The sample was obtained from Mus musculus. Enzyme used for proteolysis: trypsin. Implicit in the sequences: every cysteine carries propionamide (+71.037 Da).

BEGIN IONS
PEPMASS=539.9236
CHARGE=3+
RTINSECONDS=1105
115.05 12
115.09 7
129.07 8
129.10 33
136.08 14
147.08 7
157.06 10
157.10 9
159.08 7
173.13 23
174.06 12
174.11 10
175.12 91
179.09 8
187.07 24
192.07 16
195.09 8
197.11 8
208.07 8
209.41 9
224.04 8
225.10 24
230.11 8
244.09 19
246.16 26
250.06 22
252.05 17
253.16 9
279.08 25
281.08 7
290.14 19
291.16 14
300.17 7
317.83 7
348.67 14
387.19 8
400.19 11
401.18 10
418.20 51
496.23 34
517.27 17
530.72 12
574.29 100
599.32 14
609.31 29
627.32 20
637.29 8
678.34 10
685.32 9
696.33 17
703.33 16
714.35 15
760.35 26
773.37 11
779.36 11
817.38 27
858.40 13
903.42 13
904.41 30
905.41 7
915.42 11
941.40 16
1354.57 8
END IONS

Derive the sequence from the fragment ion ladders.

Precursor at m/z 539.9236 and 3+, hence neutral mass 1616.749 Da.

From the C-terminus, the y series, with water plus one proton (19.018) as its origin:
y1 175.12: +156.10 = R
y2 290.14: +115.02 = D
y3 418.20: +128.06 = Q
y4 517.27: +99.07 = V
y5 574.29: +57.02 = G
y6 703.33: +129.04 = E
y7 760.35: +57.02 = G
y8 817.38: +57.03 = G
y9 904.41: +87.03 = S
What remains between the final y ion and the whole peptide (MH+)? 713.35 = an unresolved gap

b ions: N-terminus first, starting mass one proton (1.007):
b 187.07: +186.06 = a gap, perhaps W, or A + D, or E + G
b 244.09: +57.02 = G
b 400.19: +156.10 = R
b 627.32: +227.13 = a gap, perhaps A + R, or L/I + N, or Q + V
b 714.35: +87.03 = S
b 858.40: +144.05 = a gap, perhaps G + S
b 915.42: +57.02 = G

That gives [186.06]GR[227.13]SSGGEGVQDR; these steps do not settle the rest.

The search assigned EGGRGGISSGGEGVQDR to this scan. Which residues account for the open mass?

- EG: calculated 186.064, observed 186.06
- GGI: calculated 227.127, observed 227.13
Whole peptide: calculated 1616.750 Da, measured 1616.749.

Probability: 99%
What each peak is:
int(GG) 115.05
int(GV-CO) 129.10
int(GV) 157.10
a2 159.08
y1 175.12
b2 187.07
b3 244.09
y2 290.14
b8-H2O++ 348.67
b4 400.19
y3-NH3 401.18
y3 418.20
y10++ 496.23
y4 517.27
y5 574.29
a7 599.32
b7-H2O 609.31
b7 627.32
y6-H2O 685.32
b8-H2O 696.33
y6 703.33
b8 714.35
y7 760.35
y8 817.38
b10 858.40
y9 904.41
b11 915.42